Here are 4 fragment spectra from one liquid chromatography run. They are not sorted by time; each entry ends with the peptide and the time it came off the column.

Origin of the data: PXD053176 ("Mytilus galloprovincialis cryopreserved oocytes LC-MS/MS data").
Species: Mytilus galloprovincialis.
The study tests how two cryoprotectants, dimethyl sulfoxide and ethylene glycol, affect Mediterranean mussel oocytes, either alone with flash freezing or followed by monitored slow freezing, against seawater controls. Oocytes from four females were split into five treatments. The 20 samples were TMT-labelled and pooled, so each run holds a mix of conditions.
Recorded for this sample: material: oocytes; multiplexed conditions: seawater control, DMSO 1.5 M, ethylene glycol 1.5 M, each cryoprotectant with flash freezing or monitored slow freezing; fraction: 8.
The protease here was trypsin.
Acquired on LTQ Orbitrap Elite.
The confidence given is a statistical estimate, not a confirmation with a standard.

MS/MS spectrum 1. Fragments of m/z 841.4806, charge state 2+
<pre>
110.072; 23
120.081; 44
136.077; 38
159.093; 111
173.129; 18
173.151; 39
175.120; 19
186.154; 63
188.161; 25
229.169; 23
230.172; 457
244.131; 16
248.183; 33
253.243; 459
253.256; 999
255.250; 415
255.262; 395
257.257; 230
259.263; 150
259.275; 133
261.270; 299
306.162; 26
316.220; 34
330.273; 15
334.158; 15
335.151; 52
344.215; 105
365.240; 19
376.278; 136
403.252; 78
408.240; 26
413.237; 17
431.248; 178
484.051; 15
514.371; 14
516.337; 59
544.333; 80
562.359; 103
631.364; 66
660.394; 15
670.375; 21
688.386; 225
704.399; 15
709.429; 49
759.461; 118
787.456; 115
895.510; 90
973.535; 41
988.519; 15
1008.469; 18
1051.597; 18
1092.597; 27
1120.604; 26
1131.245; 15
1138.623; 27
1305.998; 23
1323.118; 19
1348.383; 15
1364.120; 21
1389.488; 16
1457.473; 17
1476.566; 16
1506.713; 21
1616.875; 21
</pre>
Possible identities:
* [TMT6plex]-NSISGVWFWK[TMT6plex]	99%
Fragment assignments:
<pre>
110.072; 23 ?
120.081; 44 imm(F)
136.077; 38 ?
159.093; 111 imm(W)
173.129; 18 ?
173.151; 39 ?
175.120; 19 ?
186.154; 63 ?
188.161; 25 ?
229.169; 23 ?
230.172; 457 whole tag
244.131; 16 int SGV
248.183; 33 ?
253.243; 459 ?
253.256; 999 ?
255.250; 415 ?
255.262; 395 ?
257.257; 230 ?
259.263; 150 ?
259.275; 133 ?
261.270; 299 ?
306.162; 26 ?
316.220; 34 a1
330.273; 15 ?
334.158; 15 ?
335.151; 52 ?
344.215; 105 b1
365.240; 19 ?
376.278; 136 y1
403.252; 78 a2
408.240; 26 ?
413.237; 17 b2-H2O
431.248; 178 b2
484.051; 15 ?
514.371; 14 ?
516.337; 59 a3
544.333; 80 b3
562.359; 103 y2
631.364; 66 b4
660.394; 15 a5
670.375; 21 b5-H2O
688.386; 225 b5
704.399; 15 ?
709.429; 49 y3
759.461; 118 a6
787.456; 115 b6
895.510; 90 y4
973.535; 41 b7
988.519; 15 ?
1008.469; 18 ?
1051.597; 18 y6
1092.597; 27 ?
1120.604; 26 b8
1131.245; 15 ?
1138.623; 27 y7
1305.998; 23 ?
1323.118; 19 ?
1348.383; 15 ?
1364.120; 21 ?
1389.488; 16 ?
1457.473; 17 ?
1476.566; 16 ?
1506.713; 21 ?
1616.875; 21 ?
</pre>
Elution time: 162.1 minutes

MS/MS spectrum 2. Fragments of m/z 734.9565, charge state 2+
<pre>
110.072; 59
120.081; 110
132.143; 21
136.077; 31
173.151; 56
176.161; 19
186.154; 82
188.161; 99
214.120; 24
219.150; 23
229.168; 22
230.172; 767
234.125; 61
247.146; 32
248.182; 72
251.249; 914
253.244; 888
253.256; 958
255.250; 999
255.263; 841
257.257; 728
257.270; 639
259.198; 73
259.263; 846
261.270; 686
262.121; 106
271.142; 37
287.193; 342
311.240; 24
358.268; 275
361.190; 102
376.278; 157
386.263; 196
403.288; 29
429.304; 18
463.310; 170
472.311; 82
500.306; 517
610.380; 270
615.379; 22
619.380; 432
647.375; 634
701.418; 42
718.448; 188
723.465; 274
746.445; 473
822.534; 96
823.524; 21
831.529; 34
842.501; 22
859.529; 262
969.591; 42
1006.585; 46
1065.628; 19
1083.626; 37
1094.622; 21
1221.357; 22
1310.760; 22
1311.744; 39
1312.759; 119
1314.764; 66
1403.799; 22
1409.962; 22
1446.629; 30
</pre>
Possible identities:
* [TMT6plex]-GVNFVLFSK[TMT6plex]	99%
Fragment assignments:
<pre>
110.072; 59 ?
120.081; 110 imm(F)
132.143; 21 ?
136.077; 31 ?
173.151; 56 ?
176.161; 19 ?
186.154; 82 ?
188.161; 99 ?
214.120; 24 ?
219.150; 23 ?
229.168; 22 ?
230.172; 767 whole tag
234.125; 61 ?
247.146; 32 ?
248.182; 72 ?
251.249; 914 ?
253.244; 888 ?
253.256; 958 ?
255.250; 999 ?
255.263; 841 ?
257.257; 728 ?
257.270; 639 ?
259.198; 73 a1
259.263; 846 ?
261.270; 686 ?
262.121; 106 ?
271.142; 37 ?
287.193; 342 b1
311.240; 24 ?
358.268; 275 a2
361.190; 102 int VNF
376.278; 157 y1
386.263; 196 b2
403.288; 29 ?
429.304; 18 ?
463.310; 170 y2
472.311; 82 a3
500.306; 517 b3
610.380; 270 y3
615.379; 22 ?
619.380; 432 a4
647.375; 634 b4
701.418; 42 ?
718.448; 188 a5
723.465; 274 y4
746.445; 473 b5
822.534; 96 y5
823.524; 21 ?
831.529; 34 a6
842.501; 22 b6-NH3
859.529; 262 b6
969.591; 42 ?
1006.585; 46 ?
1065.628; 19 y7-H2O
1083.626; 37 ?
1094.622; 21 ?
1221.357; 22 ?
1310.760; 22 ?
1311.744; 39 ?
1312.759; 119 ?
1314.764; 66 ?
1403.799; 22 ?
1409.962; 22 ?
1446.629; 30 ?
</pre>
Elution time: 151.5 minutes

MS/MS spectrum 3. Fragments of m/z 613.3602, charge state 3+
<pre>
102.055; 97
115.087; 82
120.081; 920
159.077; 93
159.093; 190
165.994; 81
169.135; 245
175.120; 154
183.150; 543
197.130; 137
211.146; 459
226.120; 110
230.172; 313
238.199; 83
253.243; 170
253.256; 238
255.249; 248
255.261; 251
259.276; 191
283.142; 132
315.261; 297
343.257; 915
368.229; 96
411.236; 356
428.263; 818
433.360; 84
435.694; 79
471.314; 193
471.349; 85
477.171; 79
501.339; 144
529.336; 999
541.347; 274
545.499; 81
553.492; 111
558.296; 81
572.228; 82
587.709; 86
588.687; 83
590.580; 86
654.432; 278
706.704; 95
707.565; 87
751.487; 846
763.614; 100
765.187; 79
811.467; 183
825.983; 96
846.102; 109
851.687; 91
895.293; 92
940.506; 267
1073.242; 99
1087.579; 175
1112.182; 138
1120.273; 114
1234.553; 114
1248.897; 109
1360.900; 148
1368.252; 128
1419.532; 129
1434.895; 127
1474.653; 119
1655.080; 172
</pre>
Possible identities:
* [TMT6plex]-IWPQGEFPLIPVGR	99%
Fragment assignments:
<pre>
102.055; 97 imm(E)
115.087; 82 ?
120.081; 920 imm(F)
159.077; 93 ?
159.093; 190 imm(W)
165.994; 81 ?
169.135; 245 int PV-CO
175.120; 154 y1
183.150; 543 int PL-CO
197.130; 137 int PV
211.146; 459 int PL
226.120; 110 int PQ
230.172; 313 whole tag
238.199; 83 ?
253.243; 170 ?
253.256; 238 ?
255.249; 248 ?
255.261; 251 ?
259.276; 191 ?
283.142; 132 int PQG
315.261; 297 a1
343.257; 915 b1
368.229; 96 ?
411.236; 356 y4-NH3
428.263; 818 y4
433.360; 84 ?
435.694; 79 ?
471.314; 193 ?
471.349; 85 ?
477.171; 79 ?
501.339; 144 a2
529.336; 999 b2
541.347; 274 y5
545.499; 81 ?
553.492; 111 ?
558.296; 81 ?
572.228; 82 ?
587.709; 86 ?
588.687; 83 ?
590.580; 86 ?
654.432; 278 y6
706.704; 95 ?
707.565; 87 ?
751.487; 846 y7
763.614; 100 ?
765.187; 79 ?
811.467; 183 b5
825.983; 96 ?
846.102; 109 ?
851.687; 91 ?
895.293; 92 ?
940.506; 267 b6
1073.242; 99 ?
1087.579; 175 b7
1112.182; 138 ?
1120.273; 114 ?
1234.553; 114 ?
1248.897; 109 ?
1360.900; 148 ?
1368.252; 128 ?
1419.532; 129 ?
1434.895; 127 ?
1474.653; 119 ?
1655.080; 172 ?
</pre>
Elution time: 180.3 minutes

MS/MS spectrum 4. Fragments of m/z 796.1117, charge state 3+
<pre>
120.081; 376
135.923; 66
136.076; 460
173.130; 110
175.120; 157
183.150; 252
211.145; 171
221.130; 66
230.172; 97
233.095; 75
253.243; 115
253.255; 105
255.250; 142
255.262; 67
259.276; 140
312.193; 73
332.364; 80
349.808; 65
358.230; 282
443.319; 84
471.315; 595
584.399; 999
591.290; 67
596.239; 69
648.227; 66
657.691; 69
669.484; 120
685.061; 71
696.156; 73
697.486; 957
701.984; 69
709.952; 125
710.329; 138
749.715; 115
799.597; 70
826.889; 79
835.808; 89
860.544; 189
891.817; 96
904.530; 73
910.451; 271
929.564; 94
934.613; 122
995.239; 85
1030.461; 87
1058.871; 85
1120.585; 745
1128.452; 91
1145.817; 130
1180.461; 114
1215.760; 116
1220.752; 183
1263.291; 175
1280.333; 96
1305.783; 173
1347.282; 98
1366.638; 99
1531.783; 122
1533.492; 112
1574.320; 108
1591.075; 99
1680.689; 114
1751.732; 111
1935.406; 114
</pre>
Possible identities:
* [TMT6plex]-QILLYSATFPLTVEQFMR	99%
Fragment assignments:
<pre>
120.081; 376 imm(F)
135.923; 66 ?
136.076; 460 imm(Y)
173.130; 110 ?
175.120; 157 y1
183.150; 252 int PL-CO
211.145; 171 int PL
221.130; 66 ?
230.172; 97 whole tag
233.095; 75 ?
253.243; 115 ?
253.255; 105 ?
255.250; 142 ?
255.262; 67 ?
259.276; 140 ?
312.193; 73 int PLT
332.364; 80 ?
349.808; 65 ?
358.230; 282 b1
443.319; 84 a2
471.315; 595 b2
584.399; 999 b3
591.290; 67 ?
596.239; 69 ?
648.227; 66 ?
657.691; 69 ?
669.484; 120 ?
685.061; 71 ?
696.156; 73 ?
697.486; 957 b4
701.984; 69 ?
709.952; 125 ?
710.329; 138 y5
749.715; 115 ?
799.597; 70 ?
826.889; 79 ?
835.808; 89 ?
860.544; 189 b5
891.817; 96 ?
904.530; 73 ?
910.451; 271 y7
929.564; 94 b6-H2O
934.613; 122 ?
995.239; 85 ?
1030.461; 87 ?
1058.871; 85 ?
1120.585; 745 y9
1128.452; 91 ?
1145.817; 130 ?
1180.461; 114 ?
1215.760; 116 ?
1220.752; 183 ?
1263.291; 175 ?
1280.333; 96 ?
1305.783; 173 ?
1347.282; 98 ?
1366.638; 99 ?
1531.783; 122 ?
1533.492; 112 ?
1574.320; 108 ?
1591.075; 99 ?
1680.689; 114 ?
1751.732; 111 ?
1935.406; 114 ?
</pre>
Elution time: 209.5 minutes